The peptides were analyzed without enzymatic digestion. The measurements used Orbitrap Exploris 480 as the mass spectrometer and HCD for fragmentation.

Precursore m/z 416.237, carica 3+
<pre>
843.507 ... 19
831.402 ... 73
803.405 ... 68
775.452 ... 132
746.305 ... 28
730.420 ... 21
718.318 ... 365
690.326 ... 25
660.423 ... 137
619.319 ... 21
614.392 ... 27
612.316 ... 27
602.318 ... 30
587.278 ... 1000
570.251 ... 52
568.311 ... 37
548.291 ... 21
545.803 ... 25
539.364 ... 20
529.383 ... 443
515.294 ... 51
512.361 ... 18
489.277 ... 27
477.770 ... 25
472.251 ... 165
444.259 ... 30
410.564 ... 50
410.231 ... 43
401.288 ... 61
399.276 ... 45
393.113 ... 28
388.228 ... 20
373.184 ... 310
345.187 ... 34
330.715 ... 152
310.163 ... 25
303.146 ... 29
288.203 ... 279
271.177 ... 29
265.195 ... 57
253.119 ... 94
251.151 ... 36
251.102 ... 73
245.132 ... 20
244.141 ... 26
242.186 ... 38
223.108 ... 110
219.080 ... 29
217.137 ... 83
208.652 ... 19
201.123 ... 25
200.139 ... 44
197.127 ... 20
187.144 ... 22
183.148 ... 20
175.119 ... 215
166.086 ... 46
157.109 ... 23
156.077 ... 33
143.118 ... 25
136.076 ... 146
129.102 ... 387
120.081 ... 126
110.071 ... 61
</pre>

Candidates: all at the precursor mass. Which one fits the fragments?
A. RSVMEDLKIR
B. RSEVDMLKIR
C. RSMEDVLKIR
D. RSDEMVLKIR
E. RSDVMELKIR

Option B: RSEVDMLKIR.

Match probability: 99%
What each peak is: 175.119: y1 | 288.203: y2 | 208.652: y3²⁺ | 529.383: y4 | 265.195: y4²⁺ | 660.423: y5 | 330.715: y5²⁺ | 775.452: y6 | 388.228: y6²⁺ | 545.803: y9²⁺ | 244.141: b2 | 373.184: b3 | 472.251: b4 | 587.278: b5 | 718.318: b6 | 831.402: b7 | 157.109: y1-H2O | 271.177: y2-NH3 | 399.276: y3-NH3 | 200.139: y3-NH3²⁺ | 512.361: y4-NH3 | 570.251: b5-NH3 | 345.187: a3 | 444.259: a4 | 690.326: a6 | 803.405: a7 | 410.231: precursor-H2O³⁺ | 410.564: precursor-NH3³⁺ | 217.137: internal-ML-CO | 242.186: internal-LK | 245.132: internal-ML